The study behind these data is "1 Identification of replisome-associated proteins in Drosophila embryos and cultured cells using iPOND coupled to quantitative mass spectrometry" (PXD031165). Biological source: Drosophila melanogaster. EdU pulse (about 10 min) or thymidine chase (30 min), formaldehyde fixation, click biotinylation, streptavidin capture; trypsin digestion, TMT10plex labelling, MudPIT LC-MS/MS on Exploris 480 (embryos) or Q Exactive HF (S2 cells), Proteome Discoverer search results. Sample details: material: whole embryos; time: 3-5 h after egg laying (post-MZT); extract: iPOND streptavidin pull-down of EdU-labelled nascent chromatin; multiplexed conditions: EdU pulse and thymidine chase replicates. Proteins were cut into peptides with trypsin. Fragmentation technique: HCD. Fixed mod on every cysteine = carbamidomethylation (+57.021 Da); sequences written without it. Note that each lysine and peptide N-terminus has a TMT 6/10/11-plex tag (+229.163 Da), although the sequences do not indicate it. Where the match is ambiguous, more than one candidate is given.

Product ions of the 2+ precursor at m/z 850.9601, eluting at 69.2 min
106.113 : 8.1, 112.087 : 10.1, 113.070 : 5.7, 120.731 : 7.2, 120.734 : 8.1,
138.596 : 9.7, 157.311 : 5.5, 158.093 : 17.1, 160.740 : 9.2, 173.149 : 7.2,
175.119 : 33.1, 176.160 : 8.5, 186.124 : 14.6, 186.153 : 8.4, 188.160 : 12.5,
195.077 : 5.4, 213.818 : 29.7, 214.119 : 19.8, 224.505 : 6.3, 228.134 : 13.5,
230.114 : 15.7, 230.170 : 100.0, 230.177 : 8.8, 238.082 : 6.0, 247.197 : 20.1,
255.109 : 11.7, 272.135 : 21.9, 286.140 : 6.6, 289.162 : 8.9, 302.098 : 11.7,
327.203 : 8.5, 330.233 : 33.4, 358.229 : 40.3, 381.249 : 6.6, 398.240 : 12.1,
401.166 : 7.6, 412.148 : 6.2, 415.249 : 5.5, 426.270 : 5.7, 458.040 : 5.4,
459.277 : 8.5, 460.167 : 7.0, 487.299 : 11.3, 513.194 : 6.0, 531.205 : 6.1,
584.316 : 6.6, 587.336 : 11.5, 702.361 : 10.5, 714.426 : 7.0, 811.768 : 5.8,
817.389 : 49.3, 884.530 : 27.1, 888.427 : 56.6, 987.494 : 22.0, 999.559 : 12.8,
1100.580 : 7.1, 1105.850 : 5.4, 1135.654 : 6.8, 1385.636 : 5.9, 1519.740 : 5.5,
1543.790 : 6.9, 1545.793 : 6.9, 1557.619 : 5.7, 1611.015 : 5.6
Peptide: QTQDDAVLNVVNR
Assignment confidence: high, 99%
Theoretical neutral mass: 1699.9056 Da
Precursor error: +0.0 ppm
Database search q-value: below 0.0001
Protein: E3 ubiquitin-protein ligase Bre1 (Bre1, Q9VRP9)
Protein positions: 82-94
Neutral mass: 1699.906 Da
Residues the ladder does not order: none
Explained peaks: 175.119 is y1, 289.162 is y2, 487.299 is y4, 714.426 is y6, 884.530 is y8, 999.559 is y9, 358.229 is b1, 459.277 is b2, 587.336 is b3, 702.361 is b4, 817.389 is b5, 888.427 is b6, 987.494 is b7, 1100.580 is b8, 158.093 is y1-NH3, 272.135 is y2-NH3, 584.316 is y5-NH3, 330.233 is a1, 186.124 is internal-NV-CO, 214.119 is internal-NV, 228.134 is internal-LN, 230.114 is internal-TQ, 286.140 is internal-DAV, 302.098 is internal-DDA, 327.203 is internal-VLN, 398.240 is internal-AVLN, 401.166 is internal-DDAV, 426.270 is internal-VLNV, 460.167 is internal-TQDD, 112.087 is immonium R-NH3, 230.170 is cleaved tag